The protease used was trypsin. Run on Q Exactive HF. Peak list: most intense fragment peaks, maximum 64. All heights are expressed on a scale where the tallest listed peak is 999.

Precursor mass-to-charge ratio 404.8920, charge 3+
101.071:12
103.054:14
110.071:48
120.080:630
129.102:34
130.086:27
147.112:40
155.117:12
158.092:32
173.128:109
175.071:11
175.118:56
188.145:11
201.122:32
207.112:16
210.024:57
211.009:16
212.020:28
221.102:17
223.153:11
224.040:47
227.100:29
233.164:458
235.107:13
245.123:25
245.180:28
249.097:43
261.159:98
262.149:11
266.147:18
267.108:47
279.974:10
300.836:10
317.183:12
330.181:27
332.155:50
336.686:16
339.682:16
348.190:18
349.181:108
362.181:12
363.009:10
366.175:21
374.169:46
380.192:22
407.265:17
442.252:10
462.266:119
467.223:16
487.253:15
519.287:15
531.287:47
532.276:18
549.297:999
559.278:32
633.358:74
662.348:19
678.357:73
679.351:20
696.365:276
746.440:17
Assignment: TVEHIPEFIK (confidence 99%)
Formula: C57H89N13O16 | Monoisotopic mass: 1211.6550 Da | Mass error: -0.7 ppm | Explained intensity: 29% | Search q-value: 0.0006 | Measured neutral mass: 1211.654 Da
Ions assigned:
| m/z | ion |
|---|---|
| 110.071 | immonium H |
| 120.080 | immonium F |
| 129.102 | y(1)-H2O |
| 130.086 | y(1)-NH3 |
| 147.112 | y(1) |
| 173.128 | a(2) |
| 201.122 | b(2) |
| 317.183 | y(5) 2+ |
| 330.181 | b(6)-H2O 2+ |
| 362.181 | internal EHI-H2O |
| 366.175 | internal VEH |
| 374.169 | internal PEF |
| 380.192 | internal EHI |
| 407.265 | y(3) |
| 442.252 | y(7) 2+ |
| 467.223 | b(4) |
| 487.253 | internal IPEF |
| 633.358 | y(5) |
| 746.440 | y(6) |